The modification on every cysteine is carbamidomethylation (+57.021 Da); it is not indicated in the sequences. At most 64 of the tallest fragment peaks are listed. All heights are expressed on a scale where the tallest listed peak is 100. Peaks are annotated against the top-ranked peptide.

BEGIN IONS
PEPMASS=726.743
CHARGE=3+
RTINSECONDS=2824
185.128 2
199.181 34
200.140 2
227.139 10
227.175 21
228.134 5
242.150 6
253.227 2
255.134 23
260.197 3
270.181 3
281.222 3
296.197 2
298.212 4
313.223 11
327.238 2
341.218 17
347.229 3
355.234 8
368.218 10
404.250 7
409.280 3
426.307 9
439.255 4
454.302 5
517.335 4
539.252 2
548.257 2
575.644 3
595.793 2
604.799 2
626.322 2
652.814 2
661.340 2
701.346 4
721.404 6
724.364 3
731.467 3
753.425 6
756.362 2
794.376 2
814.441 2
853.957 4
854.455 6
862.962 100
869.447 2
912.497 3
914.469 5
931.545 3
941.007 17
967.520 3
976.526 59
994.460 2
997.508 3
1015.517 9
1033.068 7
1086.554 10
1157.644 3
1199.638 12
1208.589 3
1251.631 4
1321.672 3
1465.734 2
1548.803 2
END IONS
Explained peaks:
185.128  int. LA
199.181  a2
227.175  b2
228.134  int. AGV
242.150  int. LAG
260.197  y2
298.212  b3
327.238  a4
341.218  int. LAGV
347.229  y3
355.234  b4
404.250  y4
426.307  a5
454.302  b5
517.335  y5
721.404  y13(2+)
731.467  y7
814.441  y15(2+)
853.957  y16-18(2+)
854.455  y16-17(2+)
862.962  y16(2+)
912.497  y17(2+)
931.545  y9
941.007  y18(2+)
967.520  y19-18(2+)
976.526  y19(2+)
1033.068  y20(2+)
1157.644  y11
1548.803  b15
ID: ILAGVPADRQPEAETLLGSIK - 99%
Elemental formula: C96H164N26O31
Explained intensity: 69%
From protein: Putative thylakoid lumen peptidyl-prolyl cis-trans isomerase sll0408 (sll0408, Q55118)
Residues whose order the peaks leave open: A7-D8, R9-Q10, P11-E12, A13-E14, I20-K21

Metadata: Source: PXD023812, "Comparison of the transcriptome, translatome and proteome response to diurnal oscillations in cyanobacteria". Taxonomy: Synechocystis sp. PCC 6803 substr. GT-I. Sample details: strain: PCC 6803 substrain GT-I; material: cells; medium: BG-11; setting: turbidostat photobioreactor, artificial day-night light regime, 7% CO2. The protease here was trypsin. Instrument: Q Exactive HF; fragmentation: HCD.